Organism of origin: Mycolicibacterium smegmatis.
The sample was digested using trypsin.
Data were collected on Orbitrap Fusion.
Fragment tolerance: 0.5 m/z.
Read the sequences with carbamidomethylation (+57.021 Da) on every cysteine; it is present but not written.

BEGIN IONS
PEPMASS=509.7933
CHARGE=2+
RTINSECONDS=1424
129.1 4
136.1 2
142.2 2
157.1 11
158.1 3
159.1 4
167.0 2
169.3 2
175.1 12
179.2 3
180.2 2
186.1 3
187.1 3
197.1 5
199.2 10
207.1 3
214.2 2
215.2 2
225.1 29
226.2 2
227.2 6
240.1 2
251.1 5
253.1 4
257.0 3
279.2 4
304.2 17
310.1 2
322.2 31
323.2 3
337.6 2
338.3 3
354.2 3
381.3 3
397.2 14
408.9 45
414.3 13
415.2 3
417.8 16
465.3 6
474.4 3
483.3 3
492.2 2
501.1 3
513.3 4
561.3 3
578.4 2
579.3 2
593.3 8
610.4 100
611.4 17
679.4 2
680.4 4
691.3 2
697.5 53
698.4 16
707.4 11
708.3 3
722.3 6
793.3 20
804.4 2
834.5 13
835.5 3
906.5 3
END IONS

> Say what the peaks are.
157.1  a2 or y1-H2O
175.1  y1
304.2  b3-H2O
322.2  b3
381.3  a4
397.2  y4-NH3
408.9  y8-H2O++
414.3  y4
415.2  y4 isotope
417.8  y8++
474.4  y9++
513.3  y5
610.4  y6
611.4  y6 isotope
679.4  y7-H2O
680.4  y7-NH3
697.5  y7
698.4  y7 isotope
834.5  y8
835.5  y8 isotope

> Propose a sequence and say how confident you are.
AIHSPVPAAR
Probability: 0.99

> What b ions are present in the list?
b3.

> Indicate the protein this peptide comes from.
2-dehydro-3-deoxy-phosphogluconate aldolase (eda, A0QP88), residues 143 to 152.

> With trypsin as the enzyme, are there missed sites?
None were missed.